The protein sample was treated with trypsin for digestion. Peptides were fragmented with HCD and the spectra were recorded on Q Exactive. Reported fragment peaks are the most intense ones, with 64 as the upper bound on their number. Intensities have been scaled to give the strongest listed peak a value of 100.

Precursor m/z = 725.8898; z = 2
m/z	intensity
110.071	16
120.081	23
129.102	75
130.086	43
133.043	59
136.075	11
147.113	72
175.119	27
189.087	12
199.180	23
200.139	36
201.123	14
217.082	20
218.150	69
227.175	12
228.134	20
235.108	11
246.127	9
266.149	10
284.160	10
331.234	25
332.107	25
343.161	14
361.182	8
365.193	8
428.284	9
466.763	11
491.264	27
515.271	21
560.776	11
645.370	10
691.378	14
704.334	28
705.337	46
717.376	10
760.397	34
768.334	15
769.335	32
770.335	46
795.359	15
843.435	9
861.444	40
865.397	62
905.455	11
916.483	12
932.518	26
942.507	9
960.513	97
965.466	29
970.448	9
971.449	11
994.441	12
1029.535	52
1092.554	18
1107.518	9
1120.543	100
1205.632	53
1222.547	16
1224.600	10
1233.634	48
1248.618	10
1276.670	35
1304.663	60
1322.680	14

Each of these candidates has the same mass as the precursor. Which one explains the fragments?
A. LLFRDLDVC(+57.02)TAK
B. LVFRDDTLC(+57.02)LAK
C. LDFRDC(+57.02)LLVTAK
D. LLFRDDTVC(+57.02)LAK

The answer is D, LLFRDDTVC(+57.02)LAK.

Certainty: confident, 99%
Peak annotations: {"b9": 1120.543, "b8": 960.513, "y1-18": 129.102, "y1": 147.113, "y2": 218.150, "b11": 1304.663, "immonium C(cam)": 133.043, "a10": 1205.632, "b10": 1233.634, "y1-17": 130.086, "b7": 861.444, "y2-18": 200.139, "a11": 1276.670, "b6": 760.397, "y4": 491.264, "a8": 932.518, "y3": 331.234, "int(DDT)": 332.107, "immonium F": 120.081, "a2": 199.180, "int(DT)": 217.082, "a9": 1092.554, "y6": 691.378, "y2-17": 201.123, "int(DT-28)": 189.087, "b2": 227.175, "b9(2+)": 560.776, "precursor-17(2+)": 717.376, "y10": 1224.600, "b5": 645.370, "b7-18": 843.435, "b8-18": 942.507}